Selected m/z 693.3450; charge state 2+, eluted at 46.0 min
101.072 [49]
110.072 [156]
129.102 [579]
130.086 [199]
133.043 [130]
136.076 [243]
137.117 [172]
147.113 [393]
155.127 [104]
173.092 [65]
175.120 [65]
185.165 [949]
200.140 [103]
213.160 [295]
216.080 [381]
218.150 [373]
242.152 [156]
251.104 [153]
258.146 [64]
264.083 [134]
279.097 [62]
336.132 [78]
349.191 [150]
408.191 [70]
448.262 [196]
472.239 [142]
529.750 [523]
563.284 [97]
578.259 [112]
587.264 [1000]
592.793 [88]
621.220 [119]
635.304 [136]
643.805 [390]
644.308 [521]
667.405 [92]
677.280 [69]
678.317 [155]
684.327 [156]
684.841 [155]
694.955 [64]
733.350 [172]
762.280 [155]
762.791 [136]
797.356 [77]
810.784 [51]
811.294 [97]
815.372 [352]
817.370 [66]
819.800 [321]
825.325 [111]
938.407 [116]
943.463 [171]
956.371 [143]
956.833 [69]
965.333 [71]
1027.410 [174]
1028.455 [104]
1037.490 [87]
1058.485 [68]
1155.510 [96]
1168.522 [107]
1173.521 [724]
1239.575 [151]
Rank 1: VIN(+0.98)DKHDDVMAK [99%]
Elemental formula: C58H96N16O21S | Calculated monoisotopic mass: 1384.6657 Da | Mass error: +7.1 ppm | Intensity explained: 67% | Organism: Homo sapiens | Measured neutral mass: 1384.675 Da | Residues whose order the peaks leave open: none
Explained peaks: 110.072 is immonium H, 129.102 is y1-18, 130.086 is y1-17, 147.113 is y1, 185.165 is a2, 200.140 is y2-18, 213.160 is b2, 218.150 is y2, 349.191 is y3, 408.191 is y7^2, 448.262 is y4, 472.239 is y8^2, 529.750 is y9^2, 563.284 is y5, 578.259 is y10-18^2, 587.264 is y10^2, 643.805 is y11^2, 644.308 is y11^2 M+1, 678.317 is y6, 684.327 is p-18^2, 797.356 is y7-18, 815.372 is y7, 938.407 is b8, 943.463 is y8, 1037.490 is b9, 1058.485 is y9, 1155.510 is y10-18, 1168.522 is b10, 1173.521 is y10, 1239.575 is b11

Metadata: This one is from Homo sapiens. Conditions of this sample: material: prostate tissue, FFPE radical prostatectomy; extract: whole cell protein extract, FASP digest; method: super-SILAC spike-in, SAX fractionation, Q Exactive. For digestion, trypsin was used. The method of fragmentation was HCD.